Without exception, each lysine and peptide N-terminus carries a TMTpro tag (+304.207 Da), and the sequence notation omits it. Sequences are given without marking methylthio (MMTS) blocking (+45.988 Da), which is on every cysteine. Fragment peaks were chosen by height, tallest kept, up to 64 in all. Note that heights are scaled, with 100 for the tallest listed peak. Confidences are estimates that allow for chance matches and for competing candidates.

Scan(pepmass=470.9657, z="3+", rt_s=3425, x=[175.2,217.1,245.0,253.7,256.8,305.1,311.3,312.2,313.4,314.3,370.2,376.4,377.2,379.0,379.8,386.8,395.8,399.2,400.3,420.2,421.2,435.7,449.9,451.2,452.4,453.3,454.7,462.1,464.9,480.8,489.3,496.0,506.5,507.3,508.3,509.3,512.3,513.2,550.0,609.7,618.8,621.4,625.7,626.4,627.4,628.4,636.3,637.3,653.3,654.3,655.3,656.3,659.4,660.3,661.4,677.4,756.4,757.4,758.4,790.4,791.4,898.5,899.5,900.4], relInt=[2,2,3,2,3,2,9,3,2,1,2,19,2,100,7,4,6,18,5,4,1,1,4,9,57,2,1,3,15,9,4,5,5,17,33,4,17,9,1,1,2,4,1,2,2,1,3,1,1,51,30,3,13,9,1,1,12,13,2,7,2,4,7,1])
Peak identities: [(311.3, "y3(2+)"), (386.8, "b5-H2O(2+)"), (395.8, "b5(2+)"), (451.2, "y1"), (452.4, "b6(2+)"), (464.9, "prec-H2O(3+)"), (480.8, "b7(2+)"), (489.3, "y7(2+)"), (508.3, "y2"), (509.3, "y2 13C"), (621.4, "y3"), (659.4, "b4-H2O"), (790.4, "b5"), (791.4, "b5 13C")]
Candidate peptides:
- EVGSIIGK (80%)
- DSVLAGLK (15%)
The evidence is split between these peptides.
Neutral mass: 1409.875 Da

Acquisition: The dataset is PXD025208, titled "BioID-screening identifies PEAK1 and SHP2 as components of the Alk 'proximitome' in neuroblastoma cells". Species: Homo sapiens. Streptavidin pull-down of biotinylated proteins, on-bead LysC/trypsin digestion, TMTpro 16-plex labelling, high-pH reversed-phase fractionation into 5 fractions; nanoLC C18 on Orbitrap Fusion Lumos, SPS-MS3 reporter quantitation. Experimental condition: strain: neuroblastoma cell line expressing inducible ALK-BirA*; material: cells; extract: streptavidin pull-down of biotinylated proteins. Digested with trypsin. How were the spectra acquired? On Orbitrap Fusion Lumos, using CID. The fragment scans are low resolution (about ±0.5 m/z).